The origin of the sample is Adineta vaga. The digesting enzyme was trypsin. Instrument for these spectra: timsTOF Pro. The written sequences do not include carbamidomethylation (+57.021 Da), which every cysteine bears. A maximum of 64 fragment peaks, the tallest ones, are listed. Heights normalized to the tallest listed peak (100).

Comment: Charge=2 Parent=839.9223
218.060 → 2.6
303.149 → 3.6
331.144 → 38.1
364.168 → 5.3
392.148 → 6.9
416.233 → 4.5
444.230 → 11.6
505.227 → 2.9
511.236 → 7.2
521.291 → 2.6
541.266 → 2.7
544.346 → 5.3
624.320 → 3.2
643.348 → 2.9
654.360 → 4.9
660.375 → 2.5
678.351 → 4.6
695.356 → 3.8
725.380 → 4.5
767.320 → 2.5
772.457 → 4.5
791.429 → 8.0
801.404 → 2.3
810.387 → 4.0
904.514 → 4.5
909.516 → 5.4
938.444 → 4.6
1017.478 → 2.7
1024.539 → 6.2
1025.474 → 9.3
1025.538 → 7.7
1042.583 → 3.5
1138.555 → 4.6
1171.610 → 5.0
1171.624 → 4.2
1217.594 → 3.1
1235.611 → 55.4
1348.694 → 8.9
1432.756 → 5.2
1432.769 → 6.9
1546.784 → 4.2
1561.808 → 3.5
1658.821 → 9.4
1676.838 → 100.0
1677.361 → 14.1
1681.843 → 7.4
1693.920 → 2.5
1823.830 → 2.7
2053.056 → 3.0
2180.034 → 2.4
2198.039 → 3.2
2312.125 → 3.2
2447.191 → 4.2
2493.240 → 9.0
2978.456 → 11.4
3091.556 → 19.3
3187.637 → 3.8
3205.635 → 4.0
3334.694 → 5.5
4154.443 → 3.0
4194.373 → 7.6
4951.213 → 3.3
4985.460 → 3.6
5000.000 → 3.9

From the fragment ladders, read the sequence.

For precursor m/z 839.9223 and charge 2+: neutral mass 1677.830 Da.

The y series goes from the C-terminus, and its starting value is water plus a proton (19.018):
y? 364.168: +345.150 = an unread stretch
y? 511.236: +147.068 = F
y? 624.320: +113.084 = L/I
y? 695.356: +71.036 = A
y? 810.387: +115.031 = D
y? 938.444: +128.057 = Q
y? 1025.474: +87.030 = S
y? 1138.555: +113.081 = L/I
y? 1235.611: +97.056 = P
y? 1348.694: +113.083 = L/I
What remains between the final y ion and the whole peptide (MH+)? 330.14 = an unread stretch

b series, N-terminal residue first, counted from a proton (1.007):
b2 218.060: +217.053 = a gap that could be C(+57.02) + G
b3 331.144: +113.084 = L/I
b4 444.230: +113.086 = L/I
b6 654.360: +210.130 = a gap that could be L/I + P

These singly charged ions give only part of the sequence: <217.053>LLPLSQDALF<345.150>. Each L may be isoleucine.

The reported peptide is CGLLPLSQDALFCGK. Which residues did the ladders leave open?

C[Carbamidomethyl]G weighs 217.052, for the gap of 217.053.
C[Carbamidomethyl]GK weighs 345.147, for the gap of 345.150.
Its calculated mass is 1677.822 Da, and the precursor gives 1677.830.

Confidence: almost certain, 99%
Explained peaks: b2 218.060 | a3 303.149 | b3 331.144 | y3 364.168 | a4 416.233 | b4 444.230 | y4 511.236 | internal PLSQD 541.266 | y5 624.320 | b6 654.360 | y6 695.356 | y7 810.387 | y8 938.444 | y9 1025.474 | y10 1138.555 | y11-H2O 1217.594 | y11 1235.611 | y12 1348.694